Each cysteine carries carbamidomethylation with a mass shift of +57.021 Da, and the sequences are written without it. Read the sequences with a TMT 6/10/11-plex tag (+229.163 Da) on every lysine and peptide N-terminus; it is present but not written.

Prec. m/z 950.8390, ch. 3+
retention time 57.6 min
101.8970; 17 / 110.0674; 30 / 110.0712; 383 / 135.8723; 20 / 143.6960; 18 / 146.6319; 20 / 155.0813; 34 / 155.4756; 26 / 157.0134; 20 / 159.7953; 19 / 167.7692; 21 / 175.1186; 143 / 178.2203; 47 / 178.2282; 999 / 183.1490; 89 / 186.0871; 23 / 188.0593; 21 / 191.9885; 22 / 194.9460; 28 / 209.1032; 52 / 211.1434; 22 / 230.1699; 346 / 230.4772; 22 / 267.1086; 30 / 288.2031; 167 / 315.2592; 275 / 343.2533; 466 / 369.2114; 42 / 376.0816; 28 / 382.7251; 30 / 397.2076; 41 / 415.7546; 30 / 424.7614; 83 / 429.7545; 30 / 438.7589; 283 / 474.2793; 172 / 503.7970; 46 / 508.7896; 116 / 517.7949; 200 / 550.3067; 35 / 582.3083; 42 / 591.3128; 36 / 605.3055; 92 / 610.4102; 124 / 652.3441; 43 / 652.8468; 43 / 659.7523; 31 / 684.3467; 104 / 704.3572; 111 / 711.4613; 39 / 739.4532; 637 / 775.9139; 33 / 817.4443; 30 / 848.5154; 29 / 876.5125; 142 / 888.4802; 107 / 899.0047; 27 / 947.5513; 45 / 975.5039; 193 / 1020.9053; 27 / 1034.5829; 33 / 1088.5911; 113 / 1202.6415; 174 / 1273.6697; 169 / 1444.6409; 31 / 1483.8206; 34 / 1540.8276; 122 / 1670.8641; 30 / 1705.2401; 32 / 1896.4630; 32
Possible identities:
  IPGLEHASM(+15.99)EGPIANLSALGTEELR (fairly high, 90%)
Theoretical neutral mass: 2849.4796 Da; Share of listed intensity explained: 73%; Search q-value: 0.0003; Protein: Cilia- and flagella-associated protein 36 (Cfap36, Q4V8E4); Residues: 247-271; Protein's organism: Rattus norvegicus; Precursor neutral mass: 2849.495 Da; Order not shown by the fragments: P2-L4, P12-I13, G20-E23
Peak annotations: y1 175.1186 | y2 288.2031 | y6 704.3572 | y7 817.4443 | y8 888.4802 | y9 975.5039 | y10 1088.5911 | y11 1202.6415 | y12 1273.6697 | y14 1483.8206 | y15 1540.8276 | b1 343.2533 | b4 610.4102 | b5 739.4532 | b6 876.5125 | b6++ 438.7589 | b7 947.5513 | b7++ 474.2793 | b8 1034.5829 | b8++ 517.7949 | b9++ 591.3128 | b11++ 684.3467 | b6-H2O++ 429.7545 | b8-H2O++ 508.7896 | b9-H2O++ 582.3083 | a1 315.2592 | a5 711.4613 | a6 848.5154 | internal PG 155.0813 | internal PI-CO 183.1490 | internal AN 186.0871 | internal HA 209.1032 | internal PI 211.1434 | internal EH 267.1086 | internal PGLE 397.2076 | internal PGLEHA 605.3055 | imm H 110.0712 | cleaved tag 230.1699

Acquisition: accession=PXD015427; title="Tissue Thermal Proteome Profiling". Material from Rattus norvegicus was analysed. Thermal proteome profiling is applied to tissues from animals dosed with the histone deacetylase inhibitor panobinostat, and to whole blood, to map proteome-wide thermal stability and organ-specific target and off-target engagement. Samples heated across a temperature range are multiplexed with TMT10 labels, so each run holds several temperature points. enzyme=trypsin. Instrument: Q Exactive (fragmentation by HCD).